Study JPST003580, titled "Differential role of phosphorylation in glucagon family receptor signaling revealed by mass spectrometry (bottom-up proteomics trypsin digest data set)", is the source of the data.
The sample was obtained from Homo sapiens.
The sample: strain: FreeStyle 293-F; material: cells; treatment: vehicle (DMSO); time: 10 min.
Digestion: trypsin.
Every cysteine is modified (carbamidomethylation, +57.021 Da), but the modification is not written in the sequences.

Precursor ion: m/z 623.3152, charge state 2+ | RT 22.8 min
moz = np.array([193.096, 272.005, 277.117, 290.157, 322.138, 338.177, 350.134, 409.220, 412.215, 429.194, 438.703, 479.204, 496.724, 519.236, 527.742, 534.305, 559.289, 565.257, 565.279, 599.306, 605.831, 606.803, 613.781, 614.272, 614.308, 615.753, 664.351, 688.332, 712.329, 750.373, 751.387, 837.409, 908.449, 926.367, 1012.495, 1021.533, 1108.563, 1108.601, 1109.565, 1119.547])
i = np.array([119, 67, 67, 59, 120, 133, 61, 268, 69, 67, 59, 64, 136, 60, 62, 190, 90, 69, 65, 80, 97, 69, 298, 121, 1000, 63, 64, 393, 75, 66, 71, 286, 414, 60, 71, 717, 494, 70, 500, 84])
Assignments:
534.31: y4
750.37: y6 +SE
837.41: y7 +S
908.45: y8 +A
1021.53: y9 +L
1108.56: y10 +S
409.22: b4
712.33: b7 +SSE
565.28: b6-H2O
429.19: b8-H2O++
614.31: parent-H2O++
1109.57: y10 isotope
Proposed sequence: HSLASSEYPVR (99%)
Molecular formula: C54H84N16O18 | Calculated mass: 1244.6149 Da | Bond coverage: 6 of 10 | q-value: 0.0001 | Protein: Galactokinase (GALK1, P51570) | Protein positions: 229-239 | Organism: Homo sapiens | Measured neutral mass: 1244.616 Da